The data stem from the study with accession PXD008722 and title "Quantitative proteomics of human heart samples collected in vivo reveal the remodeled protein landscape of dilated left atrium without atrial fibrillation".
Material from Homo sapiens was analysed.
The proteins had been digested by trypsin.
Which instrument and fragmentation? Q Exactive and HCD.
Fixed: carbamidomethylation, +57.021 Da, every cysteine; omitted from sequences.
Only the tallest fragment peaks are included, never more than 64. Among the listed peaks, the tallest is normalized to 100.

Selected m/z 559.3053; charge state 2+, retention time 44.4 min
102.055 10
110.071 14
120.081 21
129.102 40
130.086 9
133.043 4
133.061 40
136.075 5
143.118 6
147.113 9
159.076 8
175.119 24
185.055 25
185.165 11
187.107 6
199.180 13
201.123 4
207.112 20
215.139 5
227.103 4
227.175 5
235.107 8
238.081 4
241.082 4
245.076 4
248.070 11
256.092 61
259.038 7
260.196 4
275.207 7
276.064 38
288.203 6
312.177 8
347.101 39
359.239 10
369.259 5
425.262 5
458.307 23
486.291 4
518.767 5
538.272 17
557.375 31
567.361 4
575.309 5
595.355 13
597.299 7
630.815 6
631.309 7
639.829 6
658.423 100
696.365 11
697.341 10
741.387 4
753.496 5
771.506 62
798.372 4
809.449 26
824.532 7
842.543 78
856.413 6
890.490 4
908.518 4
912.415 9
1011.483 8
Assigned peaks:
175.12	y1 +R
288.20	y2 +L
359.24	y3 +A
458.31	y4 +V
557.38	y5 +V
658.42	y6 +T
771.51	y7 +L
842.54	y8 +A
276.06	b2 +DC
347.10	b3 +A
753.50	y7-H2O
824.53	y8-H2O
248.07	a2
201.12	TV internal
215.14	LT internal
133.04	immonium C(cam)
Assignment: DCALTVVALR
Posterior probability: 99%
Not ruled out: n/a
Modified residues: only the fixed ones | Calculated monoisotopic mass: 1116.5961 Da | Bond coverage: 8 of 9 | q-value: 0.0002 | Taxon: Homo sapiens | Order not fixed by the main ion series: D1-C2